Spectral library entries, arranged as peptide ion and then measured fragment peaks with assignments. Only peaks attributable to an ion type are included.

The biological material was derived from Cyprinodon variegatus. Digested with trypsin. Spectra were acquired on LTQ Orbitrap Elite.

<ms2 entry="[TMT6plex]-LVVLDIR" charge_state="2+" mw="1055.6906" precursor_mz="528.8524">
<masses>112.087 158.092 171.149 175.119 185.165 199.144 201.124 213.159 229.118 230.170 270.192 271.177 288.203 315.260 328.187 343.254 386.203 414.328 427.255 442.323 513.396 516.314 541.391 615.383 626.482 654.474 714.453 769.502 1056.697</masses>
<heights>14 55 20 332 14 35 35 18 21 289 12 98 1000 93 27 201 35 24 17 266 26 17 212 28 23 50 47 288 87</heights>
<assignment>"Imm-R-NH3" "y1-NH3" "internal VV-CO" "y1" "internal VL-CO" "internal VV" "internal LD-CO" "internal VL" "internal LD" "tag ion" "y2-H2O" "y2-NH3" "y2" "a1" "internal VLD" "b1" "y3-NH3" "a2" "internal VVLD" "b2" "a3" "y4" "b3" "y5" "a4" "b4" "y6" "b5" "parent"</assignment>
</ms2>
Confidence: 99%

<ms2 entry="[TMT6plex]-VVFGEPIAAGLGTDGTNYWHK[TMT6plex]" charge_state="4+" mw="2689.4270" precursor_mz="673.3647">
<masses>102.054 110.071 120.080 136.075 141.065 143.081 143.118 159.076 159.091 171.113 183.149 187.071 200.102 211.144 230.170 256.093 257.170 274.103 282.181 301.244 324.145 329.239 350.210 376.276 428.307 436.184 513.335 547.381 575.375 632.397 699.414 733.445 761.439 858.493 862.477 971.576 976.518 1042.610 1134.593 1389.677</masses>
<heights>30 40 26 21 15 31 59 28 27 32 156 32 41 47 219 44 36 15 25 50 19 128 19 321 204 15 344 15 132 272 225 211 1000 70 74 62 25 18 84 40</heights>
<assignment>"Imm-E" "Imm-H" "Imm-F" "Imm-Y" "internal GT-H2O" "internal AA" "internal GL-CO" "internal GT" "Imm-W" "internal GL" "internal PI-CO" "internal GE" "internal AAG" "internal PI" "tag ion" "internal GTD-H2O" "y2^2" "internal GTD" "internal PIA" "a1" "internal WH" "b1" "y3^2" "y1" "b2" "internal GTNY" "y2" "a3" "b3" "b4" "y3" "a5" "b5" "b6" "y4" "b7" "y5" "b8" "y7" "y10-H2O"</assignment>
</ms2>
Confidence: 99%

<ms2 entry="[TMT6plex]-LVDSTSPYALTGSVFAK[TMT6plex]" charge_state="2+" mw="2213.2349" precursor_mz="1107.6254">
<masses>230.170 315.259 332.161 343.254 376.276 414.328 419.192 442.323 447.313 557.349 594.381 616.387 644.380 693.448 717.433 727.416 745.429 780.482 804.465 814.452 832.461 837.503 938.548 1051.636 1064.579 1092.574 1135.611 1163.608 1285.720 1382.792</masses>
<heights>1000 266 141 484 238 45 37 162 198 554 254 59 207 69 128 48 244 71 119 140 329 160 128 74 64 99 48 159 27 70</heights>
<assignment>"tag ion" "a1" "internal PYA" "b1" "y1" "a2" "internal SPYA" "b2" "y2" "b3" "y3" "a4" "b4" "y4" "a5" "b5-H2O" "b5" "y5" "a6" "b6-H2O" "b6" "y6" "y7" "y8" "a8" "b8" "a9" "b9" "y10" "y11"</assignment>
</ms2>
Confidence: 99%

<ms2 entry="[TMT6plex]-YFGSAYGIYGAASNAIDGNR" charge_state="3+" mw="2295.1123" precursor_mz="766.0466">
<masses>120.081 136.076 175.119 230.170 346.184 393.235 461.211 666.344 684.356 727.396 755.392 846.405 917.443 975.477 1045.500 1088.555 1208.566</masses>
<heights>538 1000 120 894 401 166 138 132 327 103 773 122 393 983 238 173 287</heights>
<assignment>"Imm-F" "Imm-Y" "y1" "tag ion" "y3" "b1" "y4" "b4-H2O" "b4" "a5" "b5" "y8" "y9" "b7" "y11" "b8" "y12"</assignment>
</ms2>
Confidence: 99%

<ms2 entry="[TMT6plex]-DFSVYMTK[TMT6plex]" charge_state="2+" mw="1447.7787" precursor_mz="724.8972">
<masses>230.170 345.197 376.276 464.272 477.324 492.267 551.302 579.299 608.363 650.371 660.354 678.366 771.425 841.428</masses>
<heights>1000 676 254 159 143 133 144 573 128 290 126 320 231 175</heights>
<assignment>"tag ion" "b1" "y1" "a2" "y2" "b2" "a3" "b3" "y3" "a4" "b4-H2O" "b4" "y4" "b5"</assignment>
</ms2>
Confidence: 99%